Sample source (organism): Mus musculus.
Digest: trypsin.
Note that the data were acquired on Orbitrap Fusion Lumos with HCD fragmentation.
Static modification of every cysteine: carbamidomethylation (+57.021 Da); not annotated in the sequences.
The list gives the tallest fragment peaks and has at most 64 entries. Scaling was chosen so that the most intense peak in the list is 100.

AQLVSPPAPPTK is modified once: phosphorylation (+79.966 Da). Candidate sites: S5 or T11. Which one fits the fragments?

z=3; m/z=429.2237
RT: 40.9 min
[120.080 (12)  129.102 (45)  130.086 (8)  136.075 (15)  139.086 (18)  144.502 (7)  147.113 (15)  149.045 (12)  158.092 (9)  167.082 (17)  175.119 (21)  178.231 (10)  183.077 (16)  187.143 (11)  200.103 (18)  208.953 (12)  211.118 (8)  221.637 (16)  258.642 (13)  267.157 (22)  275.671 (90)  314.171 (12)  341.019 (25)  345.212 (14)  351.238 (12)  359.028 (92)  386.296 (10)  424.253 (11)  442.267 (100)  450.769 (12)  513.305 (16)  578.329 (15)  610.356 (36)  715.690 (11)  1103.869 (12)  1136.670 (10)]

A fit to y4^2 at 221.637, y4 at 442.267 and y6 at 610.356 is obtained with S5 and not with T11. S5 is the site: AQLVS(+79.97)PPAPPTK.

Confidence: 99%
Peak labels: 129.102 -> y1-H2O; 130.086 -> y1-NH3; 147.113 -> y1; 183.077 -> b2-NH3; 200.103 -> b2; 221.637 -> y4^2; 345.212 -> y3; 424.253 -> y4-H2O; 442.267 -> y4; 513.305 -> y5; 578.329 -> b6-H3PO4; 610.356 -> y6